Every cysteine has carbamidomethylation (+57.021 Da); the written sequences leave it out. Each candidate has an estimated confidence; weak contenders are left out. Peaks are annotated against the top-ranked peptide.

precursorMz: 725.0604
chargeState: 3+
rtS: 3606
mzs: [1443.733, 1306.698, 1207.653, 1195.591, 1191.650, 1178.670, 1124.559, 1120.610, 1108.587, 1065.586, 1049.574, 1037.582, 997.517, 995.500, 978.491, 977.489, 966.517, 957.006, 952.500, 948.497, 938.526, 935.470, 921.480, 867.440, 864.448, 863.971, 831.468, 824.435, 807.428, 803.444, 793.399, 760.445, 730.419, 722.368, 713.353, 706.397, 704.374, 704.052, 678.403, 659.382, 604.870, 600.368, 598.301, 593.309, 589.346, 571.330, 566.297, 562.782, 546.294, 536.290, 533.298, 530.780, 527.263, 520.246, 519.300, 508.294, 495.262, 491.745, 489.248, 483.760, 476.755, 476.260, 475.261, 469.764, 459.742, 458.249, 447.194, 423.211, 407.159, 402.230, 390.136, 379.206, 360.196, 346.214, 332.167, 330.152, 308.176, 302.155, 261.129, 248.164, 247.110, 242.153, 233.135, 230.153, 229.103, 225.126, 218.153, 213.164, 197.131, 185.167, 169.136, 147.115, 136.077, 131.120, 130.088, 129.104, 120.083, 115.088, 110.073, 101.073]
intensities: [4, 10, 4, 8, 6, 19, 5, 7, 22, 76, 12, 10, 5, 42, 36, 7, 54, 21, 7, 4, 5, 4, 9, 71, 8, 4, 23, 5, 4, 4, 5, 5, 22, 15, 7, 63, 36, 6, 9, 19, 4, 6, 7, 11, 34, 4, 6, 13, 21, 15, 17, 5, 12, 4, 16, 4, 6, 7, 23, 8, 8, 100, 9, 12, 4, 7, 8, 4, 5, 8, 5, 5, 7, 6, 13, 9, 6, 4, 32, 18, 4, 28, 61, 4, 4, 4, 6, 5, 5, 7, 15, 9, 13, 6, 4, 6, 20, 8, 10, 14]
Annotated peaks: 147.12 -> y1+, 248.16 -> y2+, 379.21 -> y3+, 476.26 -> y4+, 589.35 -> y5+, 704.37 -> y6+, 867.44 -> y7+, 995.50 -> y8+, 1108.59 -> y9+, 1207.65 -> y10+, 536.29 -> b5+, 593.31 -> b6+, 706.40 -> b7+, 803.44 -> b8+, 402.23 -> b8++, 966.52 -> b9+, 483.76 -> b9++, 1065.59 -> b10+, 533.30 -> b10++, 1178.67 -> b11+, 129.10 -> y1-H2O+, 130.09 -> y1-NH3+, 230.15 -> y2-H2O+, 458.25 -> y4-H2O+, 571.33 -> y5-H2O+, 977.49 -> y8-H2O+, 489.25 -> y8-H2O++, 1049.57 -> y18-H2O++, 508.29 -> a5+, 678.40 -> a7+, 938.53 -> a9+, 185.17 -> VI-CO internal, 213.16 -> VI internal, 229.10 -> PM internal, 242.15 -> IQ internal, 308.18 -> IHG internal, 330.15 -> PMT internal, 360.20 -> PYV internal, 407.16 -> QYD internal, 520.25 -> IQYD internal, 101.07 -> immonium Q, 110.07 -> immonium H, 136.08 -> immonium Y
Sequence: GLDIHGLPYVIQYDLPMTK
ID confidence: very high
Modified residues: none; Elemental formula: C101H157N23O28S; Theoretical neutral mass: 2172.1289 Da; Precursor mass error: +14.0 ppm; Bond coverage: 14 of 18
Probable second peptide in the scan: M[Oxidation]LADIAVHDAAAFTALAEQAK, 3+, precursor 725.05. Ions: 218.15 -> y2+, 261.13 -> b2+, 332.17 -> b3+, 346.21 -> y3+, 447.19 -> b4+, 475.26 -> y4+, 546.29 -> y5+, 659.38 -> y6+, 730.42 -> y7+, 831.47 -> y8+, 1120.61 -> y11+, 1124.56 -> b11+, 1191.65 -> y12+, 1195.59 -> b12+, 1443.73 -> y14+

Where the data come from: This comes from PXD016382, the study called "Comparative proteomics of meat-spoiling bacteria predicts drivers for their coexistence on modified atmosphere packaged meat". Experimental condition: material: bacterial cells; medium: meat simulation medium; time: exponential growth phase. Peptides were generated by digestion with trypsin. Tandem mass spectra were obtained on Q Exactive HF-X by means of HCD fragmentation.